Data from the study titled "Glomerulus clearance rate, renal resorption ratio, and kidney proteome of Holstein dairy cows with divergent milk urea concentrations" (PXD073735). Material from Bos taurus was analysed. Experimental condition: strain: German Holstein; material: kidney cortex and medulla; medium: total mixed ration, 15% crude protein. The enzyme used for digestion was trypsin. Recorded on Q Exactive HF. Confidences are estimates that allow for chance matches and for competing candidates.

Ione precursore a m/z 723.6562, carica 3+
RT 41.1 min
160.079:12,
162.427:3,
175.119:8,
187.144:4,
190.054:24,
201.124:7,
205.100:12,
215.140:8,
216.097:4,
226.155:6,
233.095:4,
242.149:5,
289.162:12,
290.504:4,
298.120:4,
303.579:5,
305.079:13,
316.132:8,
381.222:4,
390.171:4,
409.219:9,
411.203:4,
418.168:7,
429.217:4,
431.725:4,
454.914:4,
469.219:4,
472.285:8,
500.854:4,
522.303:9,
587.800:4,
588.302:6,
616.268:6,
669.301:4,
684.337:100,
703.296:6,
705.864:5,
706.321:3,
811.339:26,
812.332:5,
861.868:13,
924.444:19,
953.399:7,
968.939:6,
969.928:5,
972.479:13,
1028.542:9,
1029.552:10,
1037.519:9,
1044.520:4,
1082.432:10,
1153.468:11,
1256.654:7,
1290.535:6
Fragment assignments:
175.119  y1 +R
289.162  y2 +N
616.268  y5 +PDD
703.296  y6 +S
953.399  y8 +SY
1082.432  y9 +E
1153.468  y10 +A
1290.535  y11 +H
811.339  y14^2 +PAY
861.868  y15^2 +T
968.939  y17^2 +TL
233.095  b2 +MT
316.132  b3-H2O
429.217  b4-H2O
205.100  a2
469.219  int(PAYH)
669.301  int(PAYHAE)
Assignment: MTTLTPAYHAESYSPDDNR
Probability correct: 0.99
Modifications: none
Elemental formula: C92H137N25O34S
Calculated monoisotopic mass: 2167.9480 Da
Matched intensity: 29%
Cleavages seen: 11 of 18
Source protein: Glutamine-dependent NAD(+) synthetase (NADSYN1, Q3ZBF0)
Protein positions: 650-668
Precursor neutral mass: 2167.947 Da
Order not fixed by the main ion series: M1-T2, T3-L4, P6-Y8, S12-Y13, P15-D17